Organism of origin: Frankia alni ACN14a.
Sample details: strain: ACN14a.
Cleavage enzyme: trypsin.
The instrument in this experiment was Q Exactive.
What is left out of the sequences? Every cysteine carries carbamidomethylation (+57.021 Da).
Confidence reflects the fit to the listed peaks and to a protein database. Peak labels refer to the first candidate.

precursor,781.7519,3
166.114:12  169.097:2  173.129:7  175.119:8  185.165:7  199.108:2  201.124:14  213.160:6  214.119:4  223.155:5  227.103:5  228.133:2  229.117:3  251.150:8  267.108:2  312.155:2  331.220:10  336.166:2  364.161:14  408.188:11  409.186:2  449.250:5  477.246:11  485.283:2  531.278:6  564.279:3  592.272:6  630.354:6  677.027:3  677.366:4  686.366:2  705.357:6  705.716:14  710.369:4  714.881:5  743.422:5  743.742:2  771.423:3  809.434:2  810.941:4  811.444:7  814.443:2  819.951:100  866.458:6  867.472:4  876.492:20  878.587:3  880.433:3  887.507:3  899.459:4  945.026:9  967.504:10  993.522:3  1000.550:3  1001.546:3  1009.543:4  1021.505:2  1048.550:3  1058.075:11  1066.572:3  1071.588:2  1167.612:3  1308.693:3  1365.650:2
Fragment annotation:
175.119,y(1)
331.220,y(2)
166.114,y(2)++
887.507,y(8)
686.366,y(13)++
714.881,y(14)++
771.423,y(15)++
819.951,y(16)++
876.492,y(17)++
945.026,y(18)++
1009.543,y(19)++
1058.075,y(20)++
705.716,y(20)+++
229.117,b(2)
592.272,b(5)
705.357,b(6)
1071.588,b(10)
677.366,y(13)-H2O++
810.941,y(16)-H2O++
811.444,y(16)-NH3++
449.250,b(8)-H2O++
1167.612,b(11)-H2O
201.124,a(2)
564.279,a(5)
199.108,internal-PE-CO
214.119,internal-VN
223.155,internal-HL-CO
227.103,internal-PE
251.150,internal-HL
267.108,internal-EH
364.161,internal-PEH
477.246,internal-IPEH
Peptide matches:
#1 DIPEHLPLGVNAAEGSIALDRR, near certain
Formula: C101H167N31O33 | Error: -0.2 ppm | Intensity explained: 71% | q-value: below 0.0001 | Protein match: Putatine short chain dehydrogenase/reductase (FRAAL5375, Q0REU7) | Position in protein: 254-275 | Precursor neutral mass: 2342.234 Da | Residues whose order the peaks leave open: D1-I2, N11-E14, G15-D20